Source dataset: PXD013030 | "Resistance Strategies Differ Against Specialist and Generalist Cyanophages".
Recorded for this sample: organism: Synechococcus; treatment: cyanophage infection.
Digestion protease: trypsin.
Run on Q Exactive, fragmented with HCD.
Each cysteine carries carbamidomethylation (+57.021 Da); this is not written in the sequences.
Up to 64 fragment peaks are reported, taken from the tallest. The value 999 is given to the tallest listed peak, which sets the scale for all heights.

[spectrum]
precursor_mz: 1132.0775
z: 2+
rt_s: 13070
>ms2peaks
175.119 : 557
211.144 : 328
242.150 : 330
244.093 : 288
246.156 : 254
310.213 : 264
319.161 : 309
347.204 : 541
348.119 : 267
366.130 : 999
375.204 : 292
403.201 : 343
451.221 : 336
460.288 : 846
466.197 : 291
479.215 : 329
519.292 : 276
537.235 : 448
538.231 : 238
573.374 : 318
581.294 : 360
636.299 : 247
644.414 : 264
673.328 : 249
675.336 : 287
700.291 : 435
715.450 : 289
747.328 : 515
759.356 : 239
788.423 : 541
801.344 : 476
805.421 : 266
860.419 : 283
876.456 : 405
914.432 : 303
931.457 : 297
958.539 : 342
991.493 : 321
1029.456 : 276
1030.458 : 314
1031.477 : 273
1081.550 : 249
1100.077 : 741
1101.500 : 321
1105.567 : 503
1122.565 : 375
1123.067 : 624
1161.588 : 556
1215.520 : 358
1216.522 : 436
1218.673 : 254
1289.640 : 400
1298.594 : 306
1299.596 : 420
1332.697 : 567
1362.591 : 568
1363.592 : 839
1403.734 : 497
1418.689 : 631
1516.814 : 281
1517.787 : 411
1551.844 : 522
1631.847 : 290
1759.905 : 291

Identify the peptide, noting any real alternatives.
TPGFTGADLANLM[Oxidation]NEAAILTAR
Conf.: very high, 99%

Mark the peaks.
y4	460.288
precursor-CH4SO 2+	1100.077
precursor-H2O 2+	1123.067
y12	1332.697
y1	175.119
y3	347.204
b8	747.328
y10	1105.567
y13	1403.734
b4	403.201
y9	958.539
y5	573.374
b10	931.457
a4	375.204
y17	1759.905
y15	1631.847
y7	715.450
internal-GAD	244.093
b9	860.419
y14	1516.814
y6	644.414
y2	246.156
y21 2+	1081.550
Looks chimeric with: YSDLPLVSTDYAGTNESTIFDADLTYAM[Oxidation]GDK, charge 3, m/z 1130.52; its peaks: y3 319.161, b3 366.130, y4 466.197, b4 479.215, y5 537.235, b7 788.423, y7 801.344, y8 914.432, y9 1029.456, y11 1215.520, y12 1362.591